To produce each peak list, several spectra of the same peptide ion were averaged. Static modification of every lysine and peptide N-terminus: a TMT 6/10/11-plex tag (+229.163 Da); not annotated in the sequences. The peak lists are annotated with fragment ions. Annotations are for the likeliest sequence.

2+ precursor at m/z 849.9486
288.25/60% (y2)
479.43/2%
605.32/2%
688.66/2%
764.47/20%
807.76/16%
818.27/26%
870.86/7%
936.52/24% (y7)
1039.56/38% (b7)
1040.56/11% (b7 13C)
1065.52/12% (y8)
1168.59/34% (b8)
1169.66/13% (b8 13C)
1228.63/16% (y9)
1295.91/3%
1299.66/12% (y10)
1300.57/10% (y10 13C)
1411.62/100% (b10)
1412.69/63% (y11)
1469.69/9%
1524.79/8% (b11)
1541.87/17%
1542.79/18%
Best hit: GLAYEYLEQDLR 0.99
Chemical formula: C74[13C]4H120N17[15N]O24
Bond coverage: 9 of 11

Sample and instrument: The sample comes from Zea mays. Fragmentation: CID. Fragments were measured at unit resolution, so match them within 0.5 m/z.